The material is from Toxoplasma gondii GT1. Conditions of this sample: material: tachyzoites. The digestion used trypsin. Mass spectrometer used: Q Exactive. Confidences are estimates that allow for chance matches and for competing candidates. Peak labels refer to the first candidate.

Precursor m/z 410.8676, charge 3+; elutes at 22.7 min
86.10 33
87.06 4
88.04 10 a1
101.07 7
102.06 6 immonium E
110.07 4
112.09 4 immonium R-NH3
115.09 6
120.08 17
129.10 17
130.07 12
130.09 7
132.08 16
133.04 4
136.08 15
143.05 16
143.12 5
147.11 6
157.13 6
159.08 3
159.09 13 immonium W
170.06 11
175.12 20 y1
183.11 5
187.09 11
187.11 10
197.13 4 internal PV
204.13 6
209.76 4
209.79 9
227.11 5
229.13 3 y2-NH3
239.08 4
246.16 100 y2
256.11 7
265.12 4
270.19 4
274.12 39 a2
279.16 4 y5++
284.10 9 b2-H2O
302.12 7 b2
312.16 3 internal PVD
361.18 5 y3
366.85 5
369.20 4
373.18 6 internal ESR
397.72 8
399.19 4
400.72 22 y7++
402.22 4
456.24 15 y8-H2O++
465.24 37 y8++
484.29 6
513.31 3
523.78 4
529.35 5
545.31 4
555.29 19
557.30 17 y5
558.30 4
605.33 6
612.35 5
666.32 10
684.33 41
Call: DWESRPVDAR (prob. 99%)
Chemical formula: C52H79N17O18 | Monoisotopic mass: 1229.5789 Da | Error: +1.7 ppm | Explained intensity: 45% | Bonds covered: 6 of 9 | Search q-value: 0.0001